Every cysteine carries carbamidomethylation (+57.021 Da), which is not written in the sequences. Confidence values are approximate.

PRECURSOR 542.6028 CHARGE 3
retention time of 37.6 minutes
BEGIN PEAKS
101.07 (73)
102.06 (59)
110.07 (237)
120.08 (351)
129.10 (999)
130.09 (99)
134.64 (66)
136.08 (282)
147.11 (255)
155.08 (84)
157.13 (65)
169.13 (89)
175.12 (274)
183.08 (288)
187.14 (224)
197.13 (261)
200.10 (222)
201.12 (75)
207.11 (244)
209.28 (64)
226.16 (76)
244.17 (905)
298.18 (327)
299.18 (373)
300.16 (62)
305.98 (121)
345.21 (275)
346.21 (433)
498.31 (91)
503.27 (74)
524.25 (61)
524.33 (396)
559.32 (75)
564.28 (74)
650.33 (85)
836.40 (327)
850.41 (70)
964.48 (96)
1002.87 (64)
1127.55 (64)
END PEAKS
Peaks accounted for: 175.12 -> y1 +R | 650.33 -> y5 | 836.40 -> y7 +AD | 964.48 -> y8 +K | 1127.55 -> y9 +Y | 564.28 -> y9++ | 200.10 -> b2 +AQ | 183.08 -> b2-NH3 | 300.16 -> int. ADI | 101.07 -> Imm-Q | 102.06 -> Imm-E | 120.08 -> Imm-F | 136.08 -> Imm-Y
Plausible peptides:
* AQADIYKADFQAER, high
Modifications: none
Calculated mass: 1624.7845 Da
Precursor error: +1.3 ppm
Share of listed intensity explained: 27%
Bonds covered: 6 of 13
Protein's organism: Homo sapiens
Precursor neutral mass: 1624.787 Da
Order not fixed by the main ion series: A1-Q2, A3-I5, A8-D9, F10-E13

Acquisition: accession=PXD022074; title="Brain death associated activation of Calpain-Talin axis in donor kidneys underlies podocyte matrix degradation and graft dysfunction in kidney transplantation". The sample was taken from Homo sapiens. Conditions of this sample: run type: fraction series; material: kidney cortex biopsy, pooled; fraction: gel slice 14. For digestion, trypsin was used. Spectra from Q Exactive HF.